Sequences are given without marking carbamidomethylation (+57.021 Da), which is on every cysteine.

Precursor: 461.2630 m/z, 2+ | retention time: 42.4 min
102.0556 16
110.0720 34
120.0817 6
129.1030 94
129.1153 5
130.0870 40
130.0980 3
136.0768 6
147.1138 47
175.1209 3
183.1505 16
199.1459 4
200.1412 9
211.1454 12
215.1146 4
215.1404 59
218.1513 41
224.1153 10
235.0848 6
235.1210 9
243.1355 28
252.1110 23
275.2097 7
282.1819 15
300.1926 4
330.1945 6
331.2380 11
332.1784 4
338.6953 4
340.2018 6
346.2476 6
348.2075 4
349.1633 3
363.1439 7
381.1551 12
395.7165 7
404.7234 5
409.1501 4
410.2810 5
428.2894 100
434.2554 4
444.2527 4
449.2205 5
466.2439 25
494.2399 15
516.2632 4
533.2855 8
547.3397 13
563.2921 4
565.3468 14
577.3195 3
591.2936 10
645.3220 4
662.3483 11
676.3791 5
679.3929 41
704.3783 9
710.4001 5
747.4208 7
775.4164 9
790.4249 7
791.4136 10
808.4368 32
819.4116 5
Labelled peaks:
102.0556 imm(E)
110.0720 imm(H)
129.1030 y1-H2O
130.0870 y1-NH3
147.1138 y1
183.1505 PL-CO internal
200.1412 y2-H2O
211.1454 PL internal
215.1404 a2
218.1513 y2
224.1153 NH-CO internal
235.1210 HP internal
243.1355 b2
252.1110 NH internal
282.1819 PLA internal
331.2380 y3
340.2018 y6(2+)
348.2075 HPL internal
349.1633 NHP internal
363.1439 ENH-H2O internal
381.1551 ENH internal
395.7165 y7-H2O(2+)
404.7234 y7(2+)
410.2810 y4-H2O
428.2894 y4
466.2439 a4
494.2399 b4
565.3468 y5
591.2936 b5
676.3791 a6
679.3929 y6
704.3783 b6
747.4208 a7
775.4164 b7
790.4249 y7-H2O
791.4136 y7-NH3
808.4368 y7
ID: LENHPLAK
Confidence: confident, 99%
Formula: C41H68N12O12
Neutral mass: 920.511 Da

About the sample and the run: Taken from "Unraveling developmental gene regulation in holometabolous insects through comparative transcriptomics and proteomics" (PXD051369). The sample was taken from Bombyx mori. Experimental condition: material: whole animal; time: egg, freshly laid (white); stage: egg. The digestion used trypsin. How were the spectra acquired? On Orbitrap Exploris 480, using HCD.